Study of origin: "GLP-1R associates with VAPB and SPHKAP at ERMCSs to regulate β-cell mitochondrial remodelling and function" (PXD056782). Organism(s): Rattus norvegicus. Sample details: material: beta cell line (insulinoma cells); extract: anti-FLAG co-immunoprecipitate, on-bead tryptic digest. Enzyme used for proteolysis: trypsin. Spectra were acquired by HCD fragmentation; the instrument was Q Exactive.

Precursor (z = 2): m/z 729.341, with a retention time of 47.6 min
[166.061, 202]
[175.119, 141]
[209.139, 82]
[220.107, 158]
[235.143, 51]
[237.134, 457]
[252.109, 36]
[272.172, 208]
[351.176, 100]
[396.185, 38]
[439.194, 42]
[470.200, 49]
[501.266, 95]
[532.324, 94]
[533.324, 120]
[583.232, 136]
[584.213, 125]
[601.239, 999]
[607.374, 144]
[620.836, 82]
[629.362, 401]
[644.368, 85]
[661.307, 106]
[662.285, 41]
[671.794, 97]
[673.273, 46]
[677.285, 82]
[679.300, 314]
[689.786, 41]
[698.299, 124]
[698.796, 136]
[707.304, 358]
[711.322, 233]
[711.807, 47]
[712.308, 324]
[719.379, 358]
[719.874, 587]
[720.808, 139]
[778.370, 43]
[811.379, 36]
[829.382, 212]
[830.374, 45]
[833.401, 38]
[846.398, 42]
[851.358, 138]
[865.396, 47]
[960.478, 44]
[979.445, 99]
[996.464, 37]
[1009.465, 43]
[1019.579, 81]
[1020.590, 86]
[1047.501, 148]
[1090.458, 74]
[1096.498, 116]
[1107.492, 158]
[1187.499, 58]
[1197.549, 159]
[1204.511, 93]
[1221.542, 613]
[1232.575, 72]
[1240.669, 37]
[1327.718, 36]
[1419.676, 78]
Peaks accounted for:
  1221.542 y12
  237.134 b2
  679.300 y7
  1107.492 y11
  351.176 b3
  979.445 y10
  1204.511 y12-NH3
  209.139 a2
  1090.458 y11-NH3
  865.396 y9
  778.370 y8
First choice: VHNQNSVPGEGLGQ with a sodium ion in place of a proton (+21.982 Da) (unlocalised) (confidence 0.40)
Neutral mass: 1456.667 Da